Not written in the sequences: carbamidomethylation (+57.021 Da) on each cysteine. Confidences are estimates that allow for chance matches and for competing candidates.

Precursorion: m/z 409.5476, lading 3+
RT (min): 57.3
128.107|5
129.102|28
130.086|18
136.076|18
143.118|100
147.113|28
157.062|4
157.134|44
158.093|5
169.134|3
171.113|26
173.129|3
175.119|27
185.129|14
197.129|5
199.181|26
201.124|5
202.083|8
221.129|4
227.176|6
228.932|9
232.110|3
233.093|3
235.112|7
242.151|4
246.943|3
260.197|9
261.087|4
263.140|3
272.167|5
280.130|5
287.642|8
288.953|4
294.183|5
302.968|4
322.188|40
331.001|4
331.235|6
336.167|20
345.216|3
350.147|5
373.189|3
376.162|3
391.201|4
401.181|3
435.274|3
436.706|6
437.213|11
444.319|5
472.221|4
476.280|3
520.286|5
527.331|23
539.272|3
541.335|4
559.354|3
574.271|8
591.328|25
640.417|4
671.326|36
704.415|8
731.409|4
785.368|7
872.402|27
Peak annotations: 175.12 is y1; 322.19 is y2; 437.21 is y3; 574.27 is y4; 287.64 is y4 2+; 671.33 is y5; 336.17 is y5 2+; 785.37 is y6; 872.40 is y7; 436.71 is y7 2+; 171.11 is b2; 242.15 is b3; 158.09 is y1-NH3; 143.12 is a2; 157.13 is internal LA-CO; 173.13 is internal IS-CO; 185.13 is internal LA; 201.12 is internal IS; 202.08 is internal SN; 350.15 is internal PHD
Peptide call: GLAISNPHDFR
Certainty: 0.99
Runners-up: -
Calculated mass: 1225.6204 Da
Precursor mass error: +0.5 ppm
Matched intensity: 55%
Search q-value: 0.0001
Species: Bombyx mori
Observed mass: 1225.621 Da
Order not fixed by the main ion series: G1-L2

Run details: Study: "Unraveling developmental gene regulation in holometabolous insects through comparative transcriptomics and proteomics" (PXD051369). The sample was taken from Bombyx mori. Sample conditions: material: whole animal; time: egg, freshly laid (white); stage: egg. Digestion of the proteins employed trypsin. Acquired on Orbitrap Exploris 480 with HCD.